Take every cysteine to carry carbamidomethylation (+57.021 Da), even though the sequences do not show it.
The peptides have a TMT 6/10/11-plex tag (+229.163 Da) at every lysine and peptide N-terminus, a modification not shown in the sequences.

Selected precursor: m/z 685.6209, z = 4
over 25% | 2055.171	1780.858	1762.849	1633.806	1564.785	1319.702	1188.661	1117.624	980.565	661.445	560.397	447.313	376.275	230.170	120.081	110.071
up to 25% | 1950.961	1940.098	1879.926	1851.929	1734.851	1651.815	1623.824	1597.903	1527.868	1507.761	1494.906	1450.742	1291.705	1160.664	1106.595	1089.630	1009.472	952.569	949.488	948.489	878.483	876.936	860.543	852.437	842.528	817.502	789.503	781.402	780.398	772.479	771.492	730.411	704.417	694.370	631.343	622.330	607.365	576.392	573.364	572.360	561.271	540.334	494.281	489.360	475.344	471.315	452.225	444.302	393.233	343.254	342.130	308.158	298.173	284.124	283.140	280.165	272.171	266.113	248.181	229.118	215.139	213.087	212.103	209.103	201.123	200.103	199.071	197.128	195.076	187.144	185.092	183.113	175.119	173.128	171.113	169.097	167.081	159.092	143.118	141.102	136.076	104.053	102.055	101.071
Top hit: YTLPLYHAMMGGSEVAQTLAK
Posterior probability: 0.99
Lower-ranked matches: none found
Chemical formula: C118[13C]8H201N27[15N]2O34S2; Calculated mass: 2738.4541 Da; Mass error: +0.1 ppm; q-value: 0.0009; Protein match: Aminopeptidase B (RNPEP, Q9H4A4); Position in protein: 603-623; Organism: Homo sapiens
Identified fragments: 101.071 Imm-Q | 102.055 Imm-E | 104.053 Imm-M | 110.071 Imm-H | 136.076 Imm-Y | 143.118 int(VA-CO) | 171.113 int(VA) | 187.144 int(TL-CO) | 197.128 int(TL-H2O) | 200.103 int(AQ) | 201.123 int(EV-CO) | 209.103 int(HA) | 215.139 int(TL) | 229.118 int(EV) | 230.170 cleaved tag | 376.275 y1 | 393.233 b1 | 447.313 y2 | 494.281 b2 | 560.397 y3 | 607.365 b3 | 661.445 y4 | 704.417 b4 | 771.492 y5-H2O | 772.479 y5-NH3 | 789.503 y5 | 817.502 b5 | 842.528 y6-H2O | 860.543 y6 | 952.569 a6 | 980.565 b6 | 1089.630 a7 | 1117.624 b7 | 1160.664 a8 | 1188.661 b8 | 1291.705 a9 | 1319.702 b9 | 1450.742 b10 | 1507.761 b11 | 1564.785 b12 | 1623.824 a13 | 1633.806 b13-H2O | 1651.815 b13 | 1762.849 b14-H2O | 1780.858 b14 | 1851.929 a15 | 1879.926 b15 | 1950.961 b16

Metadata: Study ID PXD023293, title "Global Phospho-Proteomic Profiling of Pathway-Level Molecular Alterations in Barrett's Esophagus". The origin of the sample is Homo sapiens. Recorded for this sample: material: esophageal biopsy; multiplexed: Barrett's esophagus, paired adjacent normal and non-Barrett's control biopsies. Proteolysis was carried out with trypsin. Spectrometer: Q Exactive HF-X. The software merged each recognised isotope cluster into one peak at charge 1.